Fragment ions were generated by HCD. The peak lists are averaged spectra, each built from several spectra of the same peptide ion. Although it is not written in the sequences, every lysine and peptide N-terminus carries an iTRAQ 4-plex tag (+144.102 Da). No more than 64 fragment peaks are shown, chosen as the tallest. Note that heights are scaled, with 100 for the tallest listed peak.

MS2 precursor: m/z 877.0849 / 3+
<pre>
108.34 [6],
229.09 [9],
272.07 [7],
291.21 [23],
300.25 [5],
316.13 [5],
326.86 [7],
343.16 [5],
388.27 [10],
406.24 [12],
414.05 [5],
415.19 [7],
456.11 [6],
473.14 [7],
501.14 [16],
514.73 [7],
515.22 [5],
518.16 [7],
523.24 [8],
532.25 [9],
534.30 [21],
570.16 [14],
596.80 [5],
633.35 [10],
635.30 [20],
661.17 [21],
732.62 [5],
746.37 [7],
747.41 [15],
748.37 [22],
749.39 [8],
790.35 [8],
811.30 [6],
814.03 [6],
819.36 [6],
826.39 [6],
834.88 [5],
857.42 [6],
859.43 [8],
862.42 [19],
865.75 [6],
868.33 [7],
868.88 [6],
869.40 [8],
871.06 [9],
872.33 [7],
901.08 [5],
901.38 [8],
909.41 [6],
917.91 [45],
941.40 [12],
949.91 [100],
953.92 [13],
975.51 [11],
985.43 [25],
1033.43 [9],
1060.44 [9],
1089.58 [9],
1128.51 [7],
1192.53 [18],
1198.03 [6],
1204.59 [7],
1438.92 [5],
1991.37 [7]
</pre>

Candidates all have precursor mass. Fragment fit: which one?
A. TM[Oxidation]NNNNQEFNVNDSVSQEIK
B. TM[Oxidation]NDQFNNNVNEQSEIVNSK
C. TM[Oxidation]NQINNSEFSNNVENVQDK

Candidate C, TM[Oxidation]NQINNSEFSNNVENVQDK. How many b and y ions match? 2 for A, 2 for B and 11 for C.

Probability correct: 99%
Annotated peaks:
ion	m/z
y1	291.21
int. NNS	316.13
int. NVE	343.16
y2	406.24
int. SNNV	415.19
y3	534.30
y4	633.35
b4	635.30
y5	747.41
b5	748.37
y6-NH3	859.43
b6	862.42
precursor-H2O^3	871.06
y7	975.51
y8	1089.58
b9	1192.53